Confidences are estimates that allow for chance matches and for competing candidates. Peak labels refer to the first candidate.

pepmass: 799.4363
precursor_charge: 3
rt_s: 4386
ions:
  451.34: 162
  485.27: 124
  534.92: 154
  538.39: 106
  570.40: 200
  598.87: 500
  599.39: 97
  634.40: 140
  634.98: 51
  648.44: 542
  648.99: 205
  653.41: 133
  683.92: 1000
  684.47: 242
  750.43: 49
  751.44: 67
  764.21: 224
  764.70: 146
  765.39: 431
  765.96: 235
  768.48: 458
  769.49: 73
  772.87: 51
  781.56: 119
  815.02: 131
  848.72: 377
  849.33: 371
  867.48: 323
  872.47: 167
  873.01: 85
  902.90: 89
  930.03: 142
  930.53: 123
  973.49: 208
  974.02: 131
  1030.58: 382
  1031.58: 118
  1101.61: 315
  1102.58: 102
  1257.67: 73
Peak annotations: y1+ = 451.34, b6++ = 485.27, b7++ = 534.92, y2+ = 538.39, b8++ = 570.40, b9++ = 598.87, b10++ = 648.44, y3+ = 653.41, b11++ = 683.92, b3+ = 684.47, y4-H2O+ = 750.43, y4-NH3+ = 751.44, b12++ = 765.39, y4+ = 768.48, y4+ M+1 = 769.49, b13++ = 815.02, y5+ = 867.48, b14++ = 872.47, b15++ = 930.03, b16++ = 973.49, y6+ = 1030.58, y6+ M+1 = 1031.58, y7+ = 1101.61, y7+ M+1 = 1102.58, y9+ = 1257.67
Hits:
- (+304.21)-IEHVADVAGVAYVDDSK(+304.21): secure, 99%
PTMs: a TMTpro tag on the N-terminus and a TMTpro tag on K17; Chemical formula: C94[13C]14H172N22[15N]4O34; Matched intensity: 72%; Bonds covered: 12 of 16; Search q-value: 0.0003; Source protein: UDP-N-acetylmuramoylalanine--D-glutamate ligase (murD, A0A291Q6L4); Protein positions: 333-349

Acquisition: Organism of origin: Streptomyces formicae. Digested with trypsin. These are CID spectra acquired on Orbitrap Eclipse. Low-resolution MS/MS; allow 0.5 m/z on fragment masses.